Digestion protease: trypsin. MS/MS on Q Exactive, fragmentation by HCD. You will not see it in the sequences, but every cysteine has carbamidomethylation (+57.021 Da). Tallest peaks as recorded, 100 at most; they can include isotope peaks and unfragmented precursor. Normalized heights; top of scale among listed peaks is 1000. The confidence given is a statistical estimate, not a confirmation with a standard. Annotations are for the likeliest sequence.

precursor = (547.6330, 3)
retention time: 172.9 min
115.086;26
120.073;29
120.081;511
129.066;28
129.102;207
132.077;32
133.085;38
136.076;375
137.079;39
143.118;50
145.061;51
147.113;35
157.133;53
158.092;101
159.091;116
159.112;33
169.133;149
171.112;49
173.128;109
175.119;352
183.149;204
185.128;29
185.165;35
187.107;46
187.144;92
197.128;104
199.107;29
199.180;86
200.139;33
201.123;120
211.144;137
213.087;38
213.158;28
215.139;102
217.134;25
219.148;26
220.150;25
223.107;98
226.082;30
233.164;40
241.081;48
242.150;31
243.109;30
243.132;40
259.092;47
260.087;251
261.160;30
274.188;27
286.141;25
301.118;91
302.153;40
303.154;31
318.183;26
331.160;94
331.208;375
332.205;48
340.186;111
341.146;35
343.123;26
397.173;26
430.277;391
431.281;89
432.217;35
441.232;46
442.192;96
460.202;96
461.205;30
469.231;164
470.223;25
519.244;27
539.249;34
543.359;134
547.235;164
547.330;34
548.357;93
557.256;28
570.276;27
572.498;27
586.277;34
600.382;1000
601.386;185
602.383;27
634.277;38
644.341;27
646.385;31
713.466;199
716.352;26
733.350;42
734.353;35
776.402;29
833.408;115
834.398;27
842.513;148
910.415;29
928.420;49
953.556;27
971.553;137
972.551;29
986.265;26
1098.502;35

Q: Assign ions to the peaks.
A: y1 (175.12), y2 (274.19), y3 (331.21), y4 (430.28), y5 (543.36), y6 (600.38), y7 (713.47), y8 (842.51), y9 (971.55), b2 (145.06), b3 (260.09), b5 (460.20), b6 (557.26), b9 (928.42), y1-NH3 (158.09), b4-H2O (341.15), b5-H2O (442.19), b6-H2O (539.25), b9-H2O (910.42), IG-CO internal (143.12), IG internal (171.11), VT-CO internal (173.13), PI-CO internal (183.15), LV-CO internal (185.17), TP internal (199.11), VT internal (201.12), PI internal (211.14), LV internal (213.16), IE-CO internal (215.14), EE-H2O internal (241.08), IE internal (243.13), EE internal (259.09), PIE internal (340.19), TPIE internal (441.23), PIEE internal (469.23), y4 13C (431.28), b5 13C (461.21), y6 13C (601.39), y6 13C2 (602.38), y9 13C (972.55)

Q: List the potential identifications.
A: SGDVTPIEEIGLVGVR
Certainty: high, 99%
Alternative assignments: n/a

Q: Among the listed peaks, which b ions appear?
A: b2, b3, b5, b6 and b9.

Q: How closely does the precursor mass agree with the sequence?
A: The theoretical m/z is 547.6333, which gives an error of -0.6 ppm.